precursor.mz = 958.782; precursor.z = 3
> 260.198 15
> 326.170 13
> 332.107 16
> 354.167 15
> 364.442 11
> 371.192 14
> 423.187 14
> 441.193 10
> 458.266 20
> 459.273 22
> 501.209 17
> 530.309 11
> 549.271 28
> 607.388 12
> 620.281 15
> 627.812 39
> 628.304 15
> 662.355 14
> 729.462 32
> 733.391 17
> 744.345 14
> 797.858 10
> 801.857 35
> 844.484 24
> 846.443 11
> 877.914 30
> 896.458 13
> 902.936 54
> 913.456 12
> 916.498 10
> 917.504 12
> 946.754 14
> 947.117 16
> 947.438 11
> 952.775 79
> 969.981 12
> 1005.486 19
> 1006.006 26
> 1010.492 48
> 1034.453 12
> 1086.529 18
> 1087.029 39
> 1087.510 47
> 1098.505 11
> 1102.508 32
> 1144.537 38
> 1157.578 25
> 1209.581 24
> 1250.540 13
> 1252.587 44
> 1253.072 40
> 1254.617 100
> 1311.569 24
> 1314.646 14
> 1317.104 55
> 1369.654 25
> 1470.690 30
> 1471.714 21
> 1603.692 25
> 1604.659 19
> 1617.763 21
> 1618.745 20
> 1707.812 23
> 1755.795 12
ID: QLESEDYALAHFTDPFGGYALC[+57.0215]ELK (0.99)
Formula: C130H188N30O42S; Cleavages seen: 18 of 24; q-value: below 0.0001; From protein: Glycosyl transferase, group 1 (MXAN_2992, Q1D822); Residues: 44-68; Taxon: Myxococcus xanthus; Observed mass: 2873.324 Da
Fragment annotation:
> 260.198 15 [y2]
> 326.170 13 [unknown]
> 332.107 16 [int(SED)]
> 354.167 15 [b3-NH3]
> 364.442 11 [unknown]
> 371.192 14 [b3]
> 423.187 14 [unknown]
> 441.193 10 [b4-NH3]
> 458.266 20 [unknown]
> 459.273 22 [unknown]
> 501.209 17 [int(HFTD)]
> 530.309 11 [unknown]
> 549.271 28 [y4]
> 607.388 12 [unknown]
> 620.281 15 [b11-H2O(2+)]
> 627.812 39 [y11(2+)]
> 628.304 15 [unknown]
> 662.355 14 [y5]
> 729.462 32 [unknown]
> 733.391 17 [y6]
> 744.345 14 [b13-H2O(2+)]
> 797.858 10 [unknown]
> 801.857 35 [b14-H2O(2+)]
> 844.484 24 [unknown]
> 846.443 11 [unknown]
> 877.914 30 [y15(2+)]
> 896.458 13 [y7]
> 902.936 54 [unknown]
> 913.456 12 [unknown]
> 916.498 10 [unknown]
> 917.504 12 [unknown]
> 946.754 14 [unknown]
> 947.117 16 [unknown]
> 947.438 11 [unknown]
> 952.775 79 [precursor-H2O(3+)]
> 969.981 12 [y17(2+)]
> 1005.486 19 [y18(2+)]
> 1006.006 26 [unknown]
> 1010.492 48 [y9]
> 1034.453 12 [unknown]
> 1086.529 18 [unknown]
> 1087.029 39 [y19(2+)]
> 1087.510 47 [unknown]
> 1098.505 11 [unknown]
> 1102.508 32 [b10-H2O]
> 1144.537 38 [y20(2+)]
> 1157.578 25 [y10]
> 1209.581 24 [unknown]
> 1250.540 13 [unknown]
> 1252.587 44 [y22(2+)]
> 1253.072 40 [unknown]
> 1254.617 100 [y11]
> 1311.569 24 [unknown]
> 1314.646 14 [unknown]
> 1317.104 55 [y23(2+)]
> 1369.654 25 [y12]
> 1470.690 30 [y13]
> 1471.714 21 [unknown]
> 1603.692 25 [b14-NH3]
> 1604.659 19 [unknown]
> 1617.763 21 [y14]
> 1618.745 20 [unknown]
> 1707.812 23 [unknown]
> 1755.795 12 [unknown]

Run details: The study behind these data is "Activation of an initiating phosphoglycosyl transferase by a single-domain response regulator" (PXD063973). Source organism: Myxococcus xanthus DK 1622. Experimental condition: strain: DK1622 background; material: cells. The proteins had been digested by trypsin. Acquired on Orbitrap Exploris 480 with HCD.